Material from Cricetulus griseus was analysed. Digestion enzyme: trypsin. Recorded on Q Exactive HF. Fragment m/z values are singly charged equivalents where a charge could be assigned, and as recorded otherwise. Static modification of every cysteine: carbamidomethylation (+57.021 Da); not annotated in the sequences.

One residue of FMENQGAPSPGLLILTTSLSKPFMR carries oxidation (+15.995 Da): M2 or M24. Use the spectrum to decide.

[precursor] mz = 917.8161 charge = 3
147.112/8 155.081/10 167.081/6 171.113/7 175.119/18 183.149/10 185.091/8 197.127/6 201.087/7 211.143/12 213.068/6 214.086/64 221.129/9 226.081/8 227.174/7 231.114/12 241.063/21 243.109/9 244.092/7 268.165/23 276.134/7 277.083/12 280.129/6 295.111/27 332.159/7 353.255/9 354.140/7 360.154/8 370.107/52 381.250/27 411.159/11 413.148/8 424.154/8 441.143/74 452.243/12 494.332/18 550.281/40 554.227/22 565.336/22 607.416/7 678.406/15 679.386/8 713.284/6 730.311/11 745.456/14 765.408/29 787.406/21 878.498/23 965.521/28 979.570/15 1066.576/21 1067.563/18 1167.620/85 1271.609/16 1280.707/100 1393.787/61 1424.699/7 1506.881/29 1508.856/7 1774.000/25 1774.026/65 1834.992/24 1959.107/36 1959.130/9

Take y10 at 1167.620, y11 at 1280.707 and y16 at 1774.026: this evidence fits M2 and not M24. Site: M2. Peptide: FM(+15.99)ENQGAPSPGLLILTTSLSKPFMR.

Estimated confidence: confident
Annotation: 155.081 [internal PG]; 167.081 [internal PS-H2O]; 171.113 [internal GL]; 175.119 [y1]; 185.091 [internal PS]; 226.081 [internal EN-H2O]; 227.174 [internal LL]; 231.114 [b2-CH4SO]; 243.109 [internal NQ]; 244.092 [internal EN]; 268.165 [internal PGL]; 277.083 [internal M(+15.99)E]; 295.111 [b2]; 360.154 [b3-CH4SO]; 381.250 [internal PGLL]; 424.154 [b3]; 494.332 [internal PGLLI]; 550.281 [y4]; 565.336 [internal PSPGLL]; 607.416 [internal PGLLIL]; 730.311 [b7-CH4SO]; 765.408 [y6]; 878.498 [y7]; 965.521 [y8]; 979.570 [y18(2+)]; 1066.576 [y9]; 1167.620 [y10]; 1280.707 [y11]; 1393.787 [y12]; 1506.881 [y13]; 1774.026 [y16]